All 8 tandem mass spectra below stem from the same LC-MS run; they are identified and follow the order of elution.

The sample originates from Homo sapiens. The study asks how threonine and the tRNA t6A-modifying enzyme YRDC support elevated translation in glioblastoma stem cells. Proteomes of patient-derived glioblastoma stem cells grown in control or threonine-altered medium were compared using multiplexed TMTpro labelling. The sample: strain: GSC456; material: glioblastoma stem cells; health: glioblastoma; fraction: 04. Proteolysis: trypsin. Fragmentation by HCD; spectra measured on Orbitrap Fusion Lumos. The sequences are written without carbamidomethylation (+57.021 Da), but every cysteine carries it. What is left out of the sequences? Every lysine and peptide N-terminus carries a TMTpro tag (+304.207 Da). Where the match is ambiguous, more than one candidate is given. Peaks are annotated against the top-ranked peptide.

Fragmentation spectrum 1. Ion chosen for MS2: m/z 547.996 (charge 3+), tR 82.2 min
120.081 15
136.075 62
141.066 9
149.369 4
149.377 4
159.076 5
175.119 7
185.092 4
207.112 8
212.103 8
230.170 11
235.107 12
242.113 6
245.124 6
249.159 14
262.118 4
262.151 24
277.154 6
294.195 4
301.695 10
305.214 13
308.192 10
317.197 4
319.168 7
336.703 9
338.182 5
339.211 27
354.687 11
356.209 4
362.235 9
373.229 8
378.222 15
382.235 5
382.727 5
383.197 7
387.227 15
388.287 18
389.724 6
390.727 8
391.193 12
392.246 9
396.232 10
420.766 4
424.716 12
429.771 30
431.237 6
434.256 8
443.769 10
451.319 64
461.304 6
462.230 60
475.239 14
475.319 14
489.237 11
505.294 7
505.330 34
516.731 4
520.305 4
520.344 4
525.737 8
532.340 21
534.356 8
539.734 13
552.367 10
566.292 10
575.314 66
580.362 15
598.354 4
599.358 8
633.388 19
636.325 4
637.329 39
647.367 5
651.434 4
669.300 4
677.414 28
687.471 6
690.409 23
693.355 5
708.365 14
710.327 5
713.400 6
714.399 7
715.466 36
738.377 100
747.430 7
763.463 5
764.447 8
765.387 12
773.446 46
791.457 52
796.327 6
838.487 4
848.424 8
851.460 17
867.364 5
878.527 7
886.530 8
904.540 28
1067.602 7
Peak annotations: y1 +K at 451.319 | y2 +E at 580.362 | y3 +P at 677.414 | y3 2+ at 339.211 | y4 +S at 764.447 | y4 2+ at 382.727 | b1 +S at 392.246 | b2 +L at 505.330 | b4 +PI at 715.466 | b5 +Y at 878.527 | a4 at 687.471 | immonium Y at 136.075 | cleaved tag at 305.214
Leading candidate: SLPIYSPEK, 99%
Chemical formula: C64[13C]14H126N12[15N]4O21 | Explained intensity: 22% | Neutral mass: 1640.966 Da

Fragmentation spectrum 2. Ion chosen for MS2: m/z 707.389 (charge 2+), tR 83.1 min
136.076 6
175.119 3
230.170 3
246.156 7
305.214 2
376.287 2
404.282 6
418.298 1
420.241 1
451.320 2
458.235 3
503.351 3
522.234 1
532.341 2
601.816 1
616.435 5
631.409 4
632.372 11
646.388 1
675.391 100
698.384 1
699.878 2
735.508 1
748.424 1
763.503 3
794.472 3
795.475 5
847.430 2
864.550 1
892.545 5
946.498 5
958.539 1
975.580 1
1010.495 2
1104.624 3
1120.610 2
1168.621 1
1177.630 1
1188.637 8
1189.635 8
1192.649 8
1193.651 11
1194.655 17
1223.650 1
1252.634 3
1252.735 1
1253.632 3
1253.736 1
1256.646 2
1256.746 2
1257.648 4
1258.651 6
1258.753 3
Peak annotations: y1 +R at 175.119 | y2 +A at 246.156 | y4 +M(+15.99)E at 522.234 | y8 at 1010.495 | b1 +V at 404.282 | b2 +V at 503.351 | b3 +L at 616.435 | b4 +F at 763.503 | b5 +E at 892.545 | b7 +M(+15.99)E at 1168.621 | y4-CH4SO at 458.235 | y7-CH4SO at 847.430 | y8-CH4SO at 946.498 | b6-CH4SO at 975.580 | b7-CH4SO at 1104.624 | a1 at 376.287 | a4 at 735.508 | a5 at 864.550 | precursor-CH4SO 2+ at 675.391 | precursor-H2O 2+ at 698.384 | cleaved tag at 305.214
Leading candidate: VVLFEM(+15.99)EAR, 90%
Chemical formula: C57[13C]7H105N13[15N]2O18S | Explained intensity: 55% | Neutral mass: 1412.763 Da

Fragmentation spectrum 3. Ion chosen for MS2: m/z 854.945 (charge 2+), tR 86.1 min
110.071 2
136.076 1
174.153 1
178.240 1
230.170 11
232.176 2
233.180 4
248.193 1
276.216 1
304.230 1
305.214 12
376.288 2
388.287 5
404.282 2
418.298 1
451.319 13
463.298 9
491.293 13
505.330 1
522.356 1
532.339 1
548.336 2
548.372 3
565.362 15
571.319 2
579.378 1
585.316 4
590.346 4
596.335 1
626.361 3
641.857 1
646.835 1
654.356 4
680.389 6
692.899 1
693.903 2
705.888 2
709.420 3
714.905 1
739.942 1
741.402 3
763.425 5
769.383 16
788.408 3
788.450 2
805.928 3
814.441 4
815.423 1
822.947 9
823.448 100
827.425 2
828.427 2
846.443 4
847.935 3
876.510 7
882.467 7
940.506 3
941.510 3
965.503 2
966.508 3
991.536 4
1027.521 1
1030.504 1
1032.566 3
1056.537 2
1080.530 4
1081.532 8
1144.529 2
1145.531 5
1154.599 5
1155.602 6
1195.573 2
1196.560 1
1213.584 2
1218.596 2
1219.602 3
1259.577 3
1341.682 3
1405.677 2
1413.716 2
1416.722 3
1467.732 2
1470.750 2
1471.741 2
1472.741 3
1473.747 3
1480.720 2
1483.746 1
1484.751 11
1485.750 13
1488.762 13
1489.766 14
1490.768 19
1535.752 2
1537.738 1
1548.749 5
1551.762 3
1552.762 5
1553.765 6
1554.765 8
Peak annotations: y1 +K at 451.319 | y2 +N at 565.362 | y3 +D at 680.389 | y4 +M(+15.99) at 827.425 | y5 +L at 940.506 | y7 +YD at 1218.596 | b1 +W at 491.293 | b2 +Y at 654.356 | b3 +D at 769.383 | b4 +L at 882.467 | b6 +M(+15.99)D at 1144.529 | y2-NH3 at 548.336 | y4-CH4SO at 763.425 | y5-CH4SO at 876.510 | y6-CH4SO at 991.536 | y7-CH4SO at 1154.599 | b5-CH4SO at 965.503 | b6-CH4SO at 1080.530 | a1 at 463.298 | a2 at 626.361 | precursor-CH4SO 2+ at 822.947 | immonium Y at 136.076 | cleaved tag at 305.214 | y4 isotope at 828.427 | y7-CH4SO isotope at 1155.602 | y7 isotope at 1219.602
Leading candidate: WYDLM(+15.99)DNK, 99%
Chemical formula: C65[13C]14H119N13[15N]4O22S | Explained intensity: 31% | Neutral mass: 1707.875 Da

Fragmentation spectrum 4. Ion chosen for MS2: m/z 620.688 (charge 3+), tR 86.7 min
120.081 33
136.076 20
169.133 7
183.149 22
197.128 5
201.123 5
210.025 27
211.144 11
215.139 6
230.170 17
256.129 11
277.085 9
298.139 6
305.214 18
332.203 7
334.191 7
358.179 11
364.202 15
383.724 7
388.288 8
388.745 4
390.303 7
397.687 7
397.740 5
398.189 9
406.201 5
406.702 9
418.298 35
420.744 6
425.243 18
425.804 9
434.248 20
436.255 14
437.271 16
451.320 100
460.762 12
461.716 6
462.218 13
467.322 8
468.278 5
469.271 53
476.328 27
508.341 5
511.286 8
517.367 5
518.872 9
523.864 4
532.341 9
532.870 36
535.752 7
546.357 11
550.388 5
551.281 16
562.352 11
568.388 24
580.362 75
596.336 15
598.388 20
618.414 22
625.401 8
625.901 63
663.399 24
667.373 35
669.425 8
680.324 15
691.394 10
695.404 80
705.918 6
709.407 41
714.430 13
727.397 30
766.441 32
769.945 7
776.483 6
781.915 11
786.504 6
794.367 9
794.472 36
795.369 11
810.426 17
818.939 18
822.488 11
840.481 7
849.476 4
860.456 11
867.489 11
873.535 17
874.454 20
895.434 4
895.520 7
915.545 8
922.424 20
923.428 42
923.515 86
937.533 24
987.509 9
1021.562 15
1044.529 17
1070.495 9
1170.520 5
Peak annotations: y1 +K at 451.320 | y2 +E at 580.362 | y3 +M(+15.99) at 727.397 | y3 2+ at 364.202 | y4 +L at 840.481 | y4 2+ at 420.744 | y5 +P at 937.533 | y5 2+ at 469.271 | b1 +I at 418.298 | b3 +YN at 695.404 | b4 +V at 794.472 | b5 +E at 923.515 | y2-H2O at 562.352 | y3-CH4SO at 663.399 | y3-CH4SO 2+ at 332.203 | y4-CH4SO at 776.483 | y4-CH4SO 2+ at 388.745 | y5-CH4SO at 873.535 | y5-CH4SO 2+ at 437.271 | y5-NH3 2+ at 460.762 | a1 at 390.303 | a5 at 895.520 | internal PLM(+15.99) at 358.179 | immonium Y at 136.076 | cleaved tag at 305.214
Leading candidate: IYNVEPLM(+15.99)EK, 99%
Chemical formula: C72[13C]14H140N14[15N]4O24S | Explained intensity: 41% | Neutral mass: 1859.042 Da

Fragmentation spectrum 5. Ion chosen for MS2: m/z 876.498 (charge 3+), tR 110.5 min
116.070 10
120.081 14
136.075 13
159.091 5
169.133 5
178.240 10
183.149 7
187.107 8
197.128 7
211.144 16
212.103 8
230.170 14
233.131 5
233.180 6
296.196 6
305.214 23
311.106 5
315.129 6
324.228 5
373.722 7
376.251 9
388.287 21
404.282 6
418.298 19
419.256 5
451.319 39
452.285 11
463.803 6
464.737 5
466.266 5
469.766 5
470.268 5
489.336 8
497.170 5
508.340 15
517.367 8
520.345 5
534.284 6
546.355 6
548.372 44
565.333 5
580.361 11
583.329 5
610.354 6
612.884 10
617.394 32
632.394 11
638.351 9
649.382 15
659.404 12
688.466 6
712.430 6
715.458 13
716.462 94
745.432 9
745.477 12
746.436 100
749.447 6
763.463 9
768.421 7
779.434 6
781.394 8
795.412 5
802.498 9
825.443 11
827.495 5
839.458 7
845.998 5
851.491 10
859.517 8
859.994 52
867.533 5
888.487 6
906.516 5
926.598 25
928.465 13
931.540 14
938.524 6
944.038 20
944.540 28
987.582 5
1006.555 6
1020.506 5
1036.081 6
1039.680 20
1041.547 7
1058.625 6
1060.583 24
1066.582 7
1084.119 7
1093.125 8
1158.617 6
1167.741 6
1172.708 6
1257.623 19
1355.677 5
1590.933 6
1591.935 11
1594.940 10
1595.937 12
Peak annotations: y1 +P at 116.070 | y2 +A at 187.107 | b1 +I at 418.298 | b2 +V at 517.367 | b3 +D at 632.394 | b4 +L at 745.477 | b5 +G at 802.498 | b6 +E at 931.540 | b7 +E at 1060.583 | b10 2+ +PEK at 859.994 | b12 2+ +PA at 944.038 | b14 2+ +PS at 1036.081 | b15-NH3 2+ at 1084.119 | cleaved tag at 305.214 | b12 2+ isotope at 944.540
Leading candidate: IVDLGEEPEKPAPSLVGTAP, 99%
Chemical formula: C106[13C]14H197N23[15N]4O37 | Explained intensity: 21% | Neutral mass: 2626.472 Da

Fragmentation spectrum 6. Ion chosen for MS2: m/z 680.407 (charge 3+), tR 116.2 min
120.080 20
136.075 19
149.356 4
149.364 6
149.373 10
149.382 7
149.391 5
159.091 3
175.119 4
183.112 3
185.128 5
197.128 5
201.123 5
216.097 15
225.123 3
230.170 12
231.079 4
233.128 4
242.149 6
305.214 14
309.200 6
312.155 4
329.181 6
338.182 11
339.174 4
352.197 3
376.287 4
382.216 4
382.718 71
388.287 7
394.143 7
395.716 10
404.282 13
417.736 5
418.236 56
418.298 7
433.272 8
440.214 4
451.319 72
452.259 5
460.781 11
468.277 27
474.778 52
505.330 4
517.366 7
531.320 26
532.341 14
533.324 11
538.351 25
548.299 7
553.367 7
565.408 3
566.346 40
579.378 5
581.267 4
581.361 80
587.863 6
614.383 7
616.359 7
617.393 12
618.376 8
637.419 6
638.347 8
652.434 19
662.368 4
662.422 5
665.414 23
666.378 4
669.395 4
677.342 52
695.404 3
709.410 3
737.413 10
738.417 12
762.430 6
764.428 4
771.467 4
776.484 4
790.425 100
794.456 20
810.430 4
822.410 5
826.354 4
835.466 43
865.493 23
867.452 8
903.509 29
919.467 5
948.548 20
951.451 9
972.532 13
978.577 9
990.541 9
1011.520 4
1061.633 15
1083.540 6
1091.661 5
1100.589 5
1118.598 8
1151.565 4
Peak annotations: y1 +K at 451.319 | y2 +D at 566.346 | y3 +V at 665.414 | y4 +E at 794.456 | y5 +A at 865.493 | y6 +L at 978.577 | y7 +L at 1091.661 | b1 +L at 418.298 | b3 +AQ at 617.393 | b4 +M(+15.99) at 764.428 | b5 +A at 835.466 | b6 +I at 948.548 | b7 +L at 1061.633 | b5-CH4SO at 771.467 | cleaved tag at 305.214
Leading candidate: LAQM(+15.99)AILLAEVDK, 99%
Chemical formula: C79[13C]14H161N17[15N]4O26S | Explained intensity: 23% | Neutral mass: 2038.199 Da

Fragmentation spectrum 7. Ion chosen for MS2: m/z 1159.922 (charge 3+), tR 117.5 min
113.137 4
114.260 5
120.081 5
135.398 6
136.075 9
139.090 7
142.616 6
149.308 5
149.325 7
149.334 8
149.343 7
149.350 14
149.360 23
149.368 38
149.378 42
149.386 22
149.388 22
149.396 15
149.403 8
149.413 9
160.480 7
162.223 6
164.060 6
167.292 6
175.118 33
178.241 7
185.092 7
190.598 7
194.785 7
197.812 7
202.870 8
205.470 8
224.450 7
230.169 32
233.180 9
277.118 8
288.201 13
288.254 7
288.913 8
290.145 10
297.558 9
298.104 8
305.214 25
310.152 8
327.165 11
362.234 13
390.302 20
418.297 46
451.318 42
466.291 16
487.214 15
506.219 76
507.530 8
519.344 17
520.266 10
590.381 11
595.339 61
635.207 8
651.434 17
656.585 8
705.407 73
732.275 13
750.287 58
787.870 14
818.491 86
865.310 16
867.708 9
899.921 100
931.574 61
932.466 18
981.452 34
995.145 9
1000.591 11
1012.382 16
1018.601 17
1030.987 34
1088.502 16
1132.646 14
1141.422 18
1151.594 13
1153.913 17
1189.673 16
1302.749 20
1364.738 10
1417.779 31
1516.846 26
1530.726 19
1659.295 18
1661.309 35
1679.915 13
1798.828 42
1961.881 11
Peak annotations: y1 +R at 175.118 | y2 +D at 290.145 | y4 +SE at 506.219 | y6 +ED at 750.287 | y7 +D at 865.310 | y8 +F at 1012.382 | y9 +E at 1141.422 | y12 +PQK at 1798.828 | y12 2+ at 899.921 | y13 +Y at 1961.881 | y13 2+ at 981.452 | y14 2+ +V at 1030.987 | y15 2+ +D at 1088.502 | y24 2+ at 1530.726 | b1 +I at 418.297 | b2 +T at 519.344 | b3 +A at 590.381 | b4 +D at 705.407 | b5 +L at 818.491 | b6 +L at 931.574 | b7 +S at 1018.601 | b8 +N at 1132.646 | b9 +G at 1189.673 | b10 +I at 1302.749 | b11 +D at 1417.779 | b12 +V at 1516.846 | b13 +Y at 1679.915 | b19 2+ at 1364.738 | y6-H2O at 732.275 | b7-H2O at 1000.591 | a1 at 390.302 | precursor-H2O 3+ at 1153.913 | internal EF at 277.118 | immonium F at 120.081 | immonium Y at 136.075 | cleaved tag at 305.214
Leading candidate: ITADLLSNGIDVYPQKEFDEDSEDR, 99%
Chemical formula: C139[13C]14H239N33[15N]4O54 | Explained intensity: 58% | Neutral mass: 3476.744 Da

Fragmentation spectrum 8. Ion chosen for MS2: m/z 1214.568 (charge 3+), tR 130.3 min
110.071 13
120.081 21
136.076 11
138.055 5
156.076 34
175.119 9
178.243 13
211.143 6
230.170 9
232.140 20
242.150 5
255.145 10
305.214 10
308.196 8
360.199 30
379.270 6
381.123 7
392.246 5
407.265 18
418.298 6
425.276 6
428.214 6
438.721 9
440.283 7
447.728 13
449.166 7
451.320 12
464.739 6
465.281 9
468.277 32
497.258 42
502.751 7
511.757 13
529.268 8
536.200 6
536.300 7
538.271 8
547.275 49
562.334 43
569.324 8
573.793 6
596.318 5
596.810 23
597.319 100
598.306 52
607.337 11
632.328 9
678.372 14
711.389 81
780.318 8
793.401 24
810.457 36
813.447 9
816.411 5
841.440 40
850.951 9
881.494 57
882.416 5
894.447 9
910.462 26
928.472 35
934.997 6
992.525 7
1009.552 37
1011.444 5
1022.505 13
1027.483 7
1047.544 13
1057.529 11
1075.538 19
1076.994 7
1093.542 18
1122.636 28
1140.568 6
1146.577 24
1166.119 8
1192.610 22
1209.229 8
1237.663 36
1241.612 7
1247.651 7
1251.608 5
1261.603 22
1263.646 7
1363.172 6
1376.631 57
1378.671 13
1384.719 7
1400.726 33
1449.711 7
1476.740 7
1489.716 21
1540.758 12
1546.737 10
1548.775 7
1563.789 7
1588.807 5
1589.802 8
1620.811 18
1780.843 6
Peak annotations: y1 +R at 175.119 | y2 +G at 232.140 | y3 +Q at 360.199 | y4 +H at 497.258 | y5 +T at 598.306 | y6 +L at 711.389 | y7 +V at 810.457 | y8 +A at 881.494 | y9 +Q at 1009.552 | y10 +L at 1122.636 | y11 +D at 1237.663 | y12 +Y at 1400.726 | y13 +Y at 1563.789 | y14 +G at 1620.811 | y15 +C at 1780.843 | y19 2+ at 1076.994 | b1 +Y at 468.277 | b2 +E at 597.319 | b4 +PF at 841.440 | b5 +S at 928.472 | b6 +F at 1075.538 | b7 +A at 1146.577 | b8 +D at 1261.603 | b9 +D at 1376.631 | b10 +I at 1489.716 | b11 +G at 1546.737 | y9-NH3 at 992.525 | y15-NH3 2+ at 882.416 | b5-H2O at 910.462 | b6-H2O at 1057.529 | a1 at 440.283 | a2 at 569.324 | a4 at 813.447 | a6 at 1047.544 | internal LQ at 242.150 | internal CGY at 381.123 | internal DLQA at 428.214 | internal FADD at 449.166 | immonium H at 110.071 | immonium F at 120.081 | immonium Y at 136.076 | cleaved tag at 305.214
Leading candidate: YEPFSFADDIGSNNCGYYDLQAVLTHQGR, 99%
Chemical formula: C155[13C]7H234N40[15N]2O52S | Explained intensity: 62% | Neutral mass: 3640.682 Da